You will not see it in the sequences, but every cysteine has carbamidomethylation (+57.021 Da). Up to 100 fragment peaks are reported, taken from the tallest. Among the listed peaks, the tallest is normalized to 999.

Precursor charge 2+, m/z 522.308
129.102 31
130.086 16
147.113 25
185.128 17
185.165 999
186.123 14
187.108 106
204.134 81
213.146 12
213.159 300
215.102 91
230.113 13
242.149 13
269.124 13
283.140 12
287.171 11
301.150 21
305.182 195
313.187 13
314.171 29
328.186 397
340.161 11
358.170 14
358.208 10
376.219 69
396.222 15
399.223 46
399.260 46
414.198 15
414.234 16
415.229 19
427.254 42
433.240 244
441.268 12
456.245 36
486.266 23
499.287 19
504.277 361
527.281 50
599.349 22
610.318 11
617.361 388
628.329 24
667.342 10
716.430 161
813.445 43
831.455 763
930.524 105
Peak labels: y1-H2O = 129.102 | y1-NH3 = 130.086 | y1 = 147.113 | LA internal = 185.128 | a2 = 185.165 | y2-H2O = 186.123 | y2-NH3 = 187.108 | y2 = 204.134 | b2 = 213.159 | VD internal = 215.102 | GAT internal = 230.113 | LAG internal = 242.149 | y3-H2O = 287.171 | AGAT internal = 301.150 | y3 = 305.182 | LAGA internal = 313.187 | VDV internal = 314.171 | b3 = 328.186 | y4-H2O = 358.208 | y4 = 376.219 | DVLA internal = 399.223 | a4 = 399.260 | y5-H2O = 415.229 | b4 = 427.254 | y5 = 433.240 | y6-H2O = 486.266 | y6 = 504.277 | y7-H2O = 599.349 | y7 = 617.361 | y8 = 716.430 | y9-H2O = 813.445 | y9 = 831.455 | y10 = 930.524
Hits:
- LVDVLAGATGK (prob. 99%)
Modified residues: none
Matched intensity: 95%
Cleavages seen: 10 of 10
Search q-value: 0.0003
Precursor neutral mass: 1042.601 Da

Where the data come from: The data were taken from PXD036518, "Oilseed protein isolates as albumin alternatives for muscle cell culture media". Recorded for this sample: organism: Brassica napus; material: rapeseed protein isolate; extract: alkaline extraction, acid precipitation, soluble at pH 7.2, ultrafiltration 3 kDa. Digestion was done with trypsin. The measurements used Orbitrap Exploris 480 as the mass spectrometer and HCD for fragmentation.